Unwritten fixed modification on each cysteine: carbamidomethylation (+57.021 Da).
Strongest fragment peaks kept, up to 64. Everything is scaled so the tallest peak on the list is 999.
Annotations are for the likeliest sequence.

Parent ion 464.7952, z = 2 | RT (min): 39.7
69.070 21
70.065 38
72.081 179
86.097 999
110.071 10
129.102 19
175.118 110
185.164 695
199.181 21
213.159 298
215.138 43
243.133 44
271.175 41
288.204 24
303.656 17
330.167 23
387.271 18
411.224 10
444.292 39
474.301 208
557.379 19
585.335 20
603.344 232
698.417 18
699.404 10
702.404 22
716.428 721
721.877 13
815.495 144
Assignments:
m/z 175.118: y1+
m/z 288.204: y2+
m/z 387.271: y3+
m/z 474.301: y4+
m/z 603.344: y5+
m/z 716.428: y6+
m/z 815.495: y7+
m/z 213.159: b2+
m/z 271.175: y2-NH3+
m/z 585.335: y5-H2O+
m/z 698.417: y6-H2O+
m/z 699.404: y6-NH3+
m/z 185.164: a2+
m/z 215.138: int LE-CO
m/z 243.133: int LE
m/z 330.167: int LES
m/z 72.081: V immonium
m/z 86.097: L/I immonium
Best match: IVLESVLR 99%
Chemical formula: C42H77N11O12; Monoisotopic mass: 927.5753 Da; Mass error: +0.6 ppm; Matched intensity: 94%; Cleavages seen: 7 of 7; Neutral mass: 927.576 Da; Residues the ladder does not order: none

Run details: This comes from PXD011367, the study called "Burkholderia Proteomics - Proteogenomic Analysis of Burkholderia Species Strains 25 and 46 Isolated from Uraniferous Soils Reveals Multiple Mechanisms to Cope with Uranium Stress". Material from Burkholderia sp. H5.7(2011) was analysed. Sample conditions: strain: SRS-46; genome: SAMN08567954; material: cells; treatment: uranyl nitrate; dose: 1000 µM uranium; time: 1 day; medium: 4 M medium with 0.04% yeast extract. The protease used was trypsin. These spectra were measured on Q Exactive.